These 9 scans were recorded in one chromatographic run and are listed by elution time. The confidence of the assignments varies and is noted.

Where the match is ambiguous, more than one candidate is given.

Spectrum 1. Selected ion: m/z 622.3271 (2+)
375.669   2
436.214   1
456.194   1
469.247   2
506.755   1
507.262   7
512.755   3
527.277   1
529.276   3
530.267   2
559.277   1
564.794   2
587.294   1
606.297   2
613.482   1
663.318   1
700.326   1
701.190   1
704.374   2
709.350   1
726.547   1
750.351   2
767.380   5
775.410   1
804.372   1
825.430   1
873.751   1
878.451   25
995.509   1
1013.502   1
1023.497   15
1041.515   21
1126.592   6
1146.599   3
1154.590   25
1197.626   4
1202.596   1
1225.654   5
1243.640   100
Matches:
  PSQRHGSKYLA, 98%
Fragment matches: b7^2 (375.67); internal GSKY (436.21); b4 (469.25); b9-17^2 (512.76); y9^2 (530.27); y10-18^2 (564.79); b5 (606.30); b6 (663.32); b7 (750.35); y7 (775.41); b8 (878.45); b9-18 (1023.50); b9 (1041.52); a10 (1126.59); y10 (1146.60); b10 (1154.59); p (1243.64)

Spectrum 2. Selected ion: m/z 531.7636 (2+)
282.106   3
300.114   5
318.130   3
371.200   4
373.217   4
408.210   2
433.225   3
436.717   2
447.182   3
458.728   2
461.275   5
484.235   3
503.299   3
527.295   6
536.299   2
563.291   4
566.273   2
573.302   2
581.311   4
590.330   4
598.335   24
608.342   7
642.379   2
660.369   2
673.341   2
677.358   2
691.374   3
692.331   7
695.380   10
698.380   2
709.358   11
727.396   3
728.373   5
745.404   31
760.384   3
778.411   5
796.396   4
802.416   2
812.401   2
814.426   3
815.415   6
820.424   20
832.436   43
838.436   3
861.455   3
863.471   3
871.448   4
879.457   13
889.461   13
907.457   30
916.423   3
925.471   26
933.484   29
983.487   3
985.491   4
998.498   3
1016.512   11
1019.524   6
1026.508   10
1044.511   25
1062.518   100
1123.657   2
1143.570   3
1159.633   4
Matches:
  [+42.0106]-STSFARKSH, 99%
Fragment matches: b3-18 (300.11); b3 (318.13); y3 (371.20); y7-17^2 (408.21); b4-18 (447.18); y8-17^2 (458.73); internal FARK (503.30); y5-17 (581.31); y5 (598.34); b6 (692.33); y6-18 (727.40); y6-17 (728.37); y6 (745.40); b7-18 (802.42); y7-18 (814.43); y7-17 (815.42); b7 (820.42); y7 (832.44); a8 (879.46); b8 (907.46); y8 (933.48); p (1062.52)

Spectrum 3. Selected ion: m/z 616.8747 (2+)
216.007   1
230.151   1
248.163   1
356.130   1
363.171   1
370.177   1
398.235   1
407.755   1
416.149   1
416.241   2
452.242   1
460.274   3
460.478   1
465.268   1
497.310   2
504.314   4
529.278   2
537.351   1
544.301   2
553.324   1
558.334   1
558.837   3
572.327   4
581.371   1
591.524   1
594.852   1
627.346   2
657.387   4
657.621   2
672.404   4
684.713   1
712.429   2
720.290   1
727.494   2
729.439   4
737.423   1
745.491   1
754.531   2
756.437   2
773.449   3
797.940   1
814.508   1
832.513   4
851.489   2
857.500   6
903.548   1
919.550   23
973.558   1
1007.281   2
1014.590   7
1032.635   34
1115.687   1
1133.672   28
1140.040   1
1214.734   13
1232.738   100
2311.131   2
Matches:
  VTISSKIQKTK, 99%
Fragment matches: y2-18 (230.15); y2 (248.16); y7-18^2 (407.76); internal ISSK (416.24); y8^2 (460.27); y4 (504.31); y10-18^2 (558.33); y10-17^2 (558.84); b7-17 (712.43); y6-18 (727.49); b7 (729.44); y6 (745.49); y7-18 (814.51); y7 (832.51); b8 (857.50); y8 (919.55); y9-18 (1014.59); y9 (1032.64); y10-18 (1115.69); y10 (1133.67); p (1232.74)

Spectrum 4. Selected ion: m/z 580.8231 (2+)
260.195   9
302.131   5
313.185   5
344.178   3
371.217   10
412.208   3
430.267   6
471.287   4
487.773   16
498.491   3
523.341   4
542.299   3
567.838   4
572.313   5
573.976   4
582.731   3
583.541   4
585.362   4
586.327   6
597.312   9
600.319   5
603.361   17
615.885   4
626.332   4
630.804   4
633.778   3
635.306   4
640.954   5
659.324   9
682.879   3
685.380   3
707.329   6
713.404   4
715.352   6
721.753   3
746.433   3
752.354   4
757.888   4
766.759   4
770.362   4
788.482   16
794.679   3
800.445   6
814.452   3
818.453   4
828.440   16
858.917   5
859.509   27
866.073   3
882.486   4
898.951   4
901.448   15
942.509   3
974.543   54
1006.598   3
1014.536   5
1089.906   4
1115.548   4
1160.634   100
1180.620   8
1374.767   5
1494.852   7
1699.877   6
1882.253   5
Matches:
  SVDAGKTIELK, 98%
Fragment matches: y2 (260.20); b3 (302.13); internal TIE (344.18); y3-18 (371.22); y8^2 (430.27); y9^2 (487.77); p-17^2 (572.31); y5-18 (585.36); y5-17 (586.33); y5 (603.36); b7 (659.32); y7 (788.48); y8 (859.51); b9 (901.45); y9 (974.54); b10 (1014.54); p (1160.63)

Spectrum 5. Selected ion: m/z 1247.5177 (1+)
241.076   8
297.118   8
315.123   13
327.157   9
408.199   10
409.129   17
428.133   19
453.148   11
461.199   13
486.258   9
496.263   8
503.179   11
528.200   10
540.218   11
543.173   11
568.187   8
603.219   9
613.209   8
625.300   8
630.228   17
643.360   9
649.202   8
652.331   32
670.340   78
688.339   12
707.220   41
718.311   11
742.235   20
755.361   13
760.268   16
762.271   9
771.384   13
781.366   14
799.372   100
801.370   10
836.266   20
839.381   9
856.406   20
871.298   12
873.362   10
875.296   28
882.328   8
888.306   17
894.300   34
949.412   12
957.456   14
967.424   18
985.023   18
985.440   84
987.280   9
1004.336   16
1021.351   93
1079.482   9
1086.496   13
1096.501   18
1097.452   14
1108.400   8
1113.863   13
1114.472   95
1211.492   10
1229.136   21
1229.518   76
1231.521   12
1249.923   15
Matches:
  LLQGEEEGEED, 98%
Fragment matches: internal QGE-18 (297.12); internal QGE (315.12); b6-18 (652.33); b6 (670.34); y6 (707.22); a7 (771.38); b7-18 (781.37); b7 (799.37); y7 (836.27); b8-17 (839.38); b8 (856.41); y8-18 (875.30); b9-18 (967.42); b9 (985.44); y9-17 (1004.34); y9 (1021.35); a10 (1086.50); b10-17 (1097.45); b10 (1114.47); p-18 (1229.52)

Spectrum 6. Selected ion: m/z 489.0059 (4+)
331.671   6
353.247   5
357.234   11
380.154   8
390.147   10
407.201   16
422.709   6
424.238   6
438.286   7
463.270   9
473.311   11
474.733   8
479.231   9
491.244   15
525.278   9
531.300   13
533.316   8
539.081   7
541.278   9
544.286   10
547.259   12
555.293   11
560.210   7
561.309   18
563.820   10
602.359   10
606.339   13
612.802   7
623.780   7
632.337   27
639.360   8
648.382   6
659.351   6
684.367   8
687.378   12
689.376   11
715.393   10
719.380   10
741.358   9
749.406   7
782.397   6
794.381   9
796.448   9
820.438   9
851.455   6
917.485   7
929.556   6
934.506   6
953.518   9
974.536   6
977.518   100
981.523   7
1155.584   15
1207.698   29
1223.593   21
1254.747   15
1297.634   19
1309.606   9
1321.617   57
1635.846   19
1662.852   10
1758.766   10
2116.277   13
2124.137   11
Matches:
  FRISGAPDKYESEKRLG, 99%
Fragment matches: b8^2 (422.71); y4 (473.31); y8^2 (491.24); a5 (533.32); b5-17 (544.29); y9^2 (555.29); b5 (561.31); y5 (602.36); y10^2 (612.80); b6 (632.34); y6 (689.38); y11 (1321.62)

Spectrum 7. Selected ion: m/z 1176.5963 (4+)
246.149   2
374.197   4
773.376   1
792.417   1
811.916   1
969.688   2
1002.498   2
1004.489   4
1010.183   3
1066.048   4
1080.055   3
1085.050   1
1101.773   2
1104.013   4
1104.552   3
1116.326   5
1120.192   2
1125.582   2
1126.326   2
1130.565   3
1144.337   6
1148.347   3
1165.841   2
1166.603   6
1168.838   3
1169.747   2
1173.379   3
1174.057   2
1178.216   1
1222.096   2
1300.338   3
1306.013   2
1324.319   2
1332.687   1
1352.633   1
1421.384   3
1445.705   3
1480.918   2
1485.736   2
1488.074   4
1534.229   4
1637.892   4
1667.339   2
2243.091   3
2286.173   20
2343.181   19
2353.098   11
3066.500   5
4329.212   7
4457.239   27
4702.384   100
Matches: unknown

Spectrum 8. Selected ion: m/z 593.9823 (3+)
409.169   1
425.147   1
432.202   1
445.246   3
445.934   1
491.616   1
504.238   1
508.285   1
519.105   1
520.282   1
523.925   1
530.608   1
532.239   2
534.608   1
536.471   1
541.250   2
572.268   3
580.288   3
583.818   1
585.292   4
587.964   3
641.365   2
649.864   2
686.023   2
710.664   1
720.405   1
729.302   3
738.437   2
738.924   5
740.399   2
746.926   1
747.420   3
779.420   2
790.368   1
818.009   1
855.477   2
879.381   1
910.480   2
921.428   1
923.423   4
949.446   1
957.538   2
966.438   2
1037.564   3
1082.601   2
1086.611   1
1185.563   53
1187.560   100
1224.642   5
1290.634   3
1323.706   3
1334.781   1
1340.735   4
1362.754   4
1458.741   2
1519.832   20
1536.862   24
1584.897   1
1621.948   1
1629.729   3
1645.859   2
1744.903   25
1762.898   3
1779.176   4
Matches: unassigned

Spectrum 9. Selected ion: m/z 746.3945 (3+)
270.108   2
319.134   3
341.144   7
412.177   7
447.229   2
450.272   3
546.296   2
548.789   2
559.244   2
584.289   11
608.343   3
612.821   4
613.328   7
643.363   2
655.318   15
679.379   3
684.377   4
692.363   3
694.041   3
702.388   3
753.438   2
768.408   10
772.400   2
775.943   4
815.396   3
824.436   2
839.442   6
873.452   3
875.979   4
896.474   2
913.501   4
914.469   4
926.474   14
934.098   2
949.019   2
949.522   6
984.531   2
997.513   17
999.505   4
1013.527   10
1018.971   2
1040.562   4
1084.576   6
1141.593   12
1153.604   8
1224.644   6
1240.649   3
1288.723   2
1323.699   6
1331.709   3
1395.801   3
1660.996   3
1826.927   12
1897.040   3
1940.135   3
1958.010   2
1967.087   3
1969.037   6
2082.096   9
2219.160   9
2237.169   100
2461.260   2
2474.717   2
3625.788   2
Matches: no reliable match

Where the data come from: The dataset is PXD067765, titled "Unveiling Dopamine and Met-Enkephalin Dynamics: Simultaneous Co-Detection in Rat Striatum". Species of origin: Rattus norvegicus. Released neuropeptides captured on C18 microbeads placed on striatal slices, eluted and analysed by nanoLC-nanoESI-TIMS-MS/MS on a Bruker timsTOF Pro 2. The sample: material: striatal slice releasate; extract: C18 microbead capture. Peptides analyzed as is, no protease digest. Mass spectrometer used: timsTOF Pro 2.